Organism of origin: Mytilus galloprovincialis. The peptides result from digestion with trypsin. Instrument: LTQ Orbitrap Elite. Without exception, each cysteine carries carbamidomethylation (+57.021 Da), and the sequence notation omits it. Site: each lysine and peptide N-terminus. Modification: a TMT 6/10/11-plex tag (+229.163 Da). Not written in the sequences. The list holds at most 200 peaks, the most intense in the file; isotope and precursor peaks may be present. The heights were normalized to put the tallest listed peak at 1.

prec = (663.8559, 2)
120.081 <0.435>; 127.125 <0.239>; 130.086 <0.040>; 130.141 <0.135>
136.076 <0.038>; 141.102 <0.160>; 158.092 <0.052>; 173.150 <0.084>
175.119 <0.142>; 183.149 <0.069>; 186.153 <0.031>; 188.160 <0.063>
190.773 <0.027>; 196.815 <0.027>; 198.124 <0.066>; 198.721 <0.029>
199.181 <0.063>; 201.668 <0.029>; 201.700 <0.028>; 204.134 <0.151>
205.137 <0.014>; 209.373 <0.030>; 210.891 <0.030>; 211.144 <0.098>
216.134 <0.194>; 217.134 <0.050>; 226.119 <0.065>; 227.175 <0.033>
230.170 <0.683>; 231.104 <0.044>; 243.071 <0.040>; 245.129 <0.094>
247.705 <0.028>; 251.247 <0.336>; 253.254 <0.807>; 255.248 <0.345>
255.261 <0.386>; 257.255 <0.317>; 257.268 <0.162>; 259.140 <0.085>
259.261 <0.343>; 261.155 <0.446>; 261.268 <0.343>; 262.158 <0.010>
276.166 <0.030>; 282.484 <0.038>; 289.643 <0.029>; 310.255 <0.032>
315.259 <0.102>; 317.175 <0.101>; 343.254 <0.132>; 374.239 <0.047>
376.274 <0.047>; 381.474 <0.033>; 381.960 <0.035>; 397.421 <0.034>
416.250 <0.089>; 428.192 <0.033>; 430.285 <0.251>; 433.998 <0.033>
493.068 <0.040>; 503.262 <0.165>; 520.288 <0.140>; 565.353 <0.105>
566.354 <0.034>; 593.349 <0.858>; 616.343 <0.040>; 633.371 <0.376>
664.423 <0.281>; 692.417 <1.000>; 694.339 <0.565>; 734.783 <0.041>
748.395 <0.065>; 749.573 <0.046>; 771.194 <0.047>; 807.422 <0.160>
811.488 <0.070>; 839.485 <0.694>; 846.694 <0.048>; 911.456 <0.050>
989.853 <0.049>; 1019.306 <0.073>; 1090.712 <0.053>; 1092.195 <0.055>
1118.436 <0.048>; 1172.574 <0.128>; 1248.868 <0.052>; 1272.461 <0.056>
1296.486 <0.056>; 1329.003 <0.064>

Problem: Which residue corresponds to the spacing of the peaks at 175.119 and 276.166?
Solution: Spacing 101.047 -> threonine (T), residue mass 101.048.

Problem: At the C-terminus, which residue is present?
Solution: Arginine [R].

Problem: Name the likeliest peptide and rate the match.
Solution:
- WYDLPFTR (99%)

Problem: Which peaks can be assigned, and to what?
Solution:
175.119,y1
276.166,y2
520.288,y4
633.371,y5
748.395,y6
911.456,y7
416.250,b1
694.339,b3
807.422,b4
158.092,y1-NH3
259.140,y2-NH3
503.262,y4-NH3
616.343,y5-NH3
120.081,F immonium
136.076,Y immonium
230.170,whole tag
127.125,tag reporter
130.141,tag reporter

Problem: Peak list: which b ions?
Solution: b1, b3 and b4.

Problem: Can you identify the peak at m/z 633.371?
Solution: The ion y5 accounts for m/z 633.371: the last 5 residues (LPFTR), charge 1+.

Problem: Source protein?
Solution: E3 ubiquitin-protein ligase UBR4 (MGAL_10B022926, A0A8B6FN33), residues 1563 to 1570.